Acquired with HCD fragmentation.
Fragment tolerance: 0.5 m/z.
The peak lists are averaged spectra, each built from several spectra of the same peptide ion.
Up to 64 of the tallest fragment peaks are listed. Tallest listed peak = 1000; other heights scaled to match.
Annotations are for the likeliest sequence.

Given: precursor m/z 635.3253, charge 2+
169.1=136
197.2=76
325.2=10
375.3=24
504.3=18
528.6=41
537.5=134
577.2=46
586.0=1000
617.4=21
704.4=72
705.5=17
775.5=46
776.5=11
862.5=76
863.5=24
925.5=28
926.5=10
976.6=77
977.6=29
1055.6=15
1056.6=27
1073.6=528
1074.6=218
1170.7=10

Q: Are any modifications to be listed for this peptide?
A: Modifications to report: none.

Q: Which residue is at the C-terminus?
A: Arginine (R).

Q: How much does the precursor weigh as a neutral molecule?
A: Result 1268.636 Da; calc: (m/z − 1.00728) × 2.

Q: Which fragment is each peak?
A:
mz,ion
375.3,y3 +EAR
504.3,y4 +E
617.4,y5 +L
704.4,y6 +S
775.5,y7 +A
862.5,y8 +S
976.6,y9 +N
1073.6,y10 +P
537.5,y10^2
1170.7,y11 +P
586.0,y11^2
197.2,b2 +VP
1055.6,y10-H2O
1056.6,y10-NH3
528.6,y10-H2O^2
169.1,a2
705.5,y6 M+1
776.5,y7 M+1
863.5,y8 M+1
977.6,y9 M+1
1074.6,y10 M+1

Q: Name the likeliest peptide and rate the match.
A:
- VPPNSASLEEAR, near certain, 99%

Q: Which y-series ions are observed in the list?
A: y3, y4, y5, y6, y7, y8, y9, y10 and y11.

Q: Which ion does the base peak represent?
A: That's y11^2 at m/z 586.0, in other words the last 11 residues (PPNSASLEEAR), charge 2+.

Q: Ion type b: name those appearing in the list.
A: b2.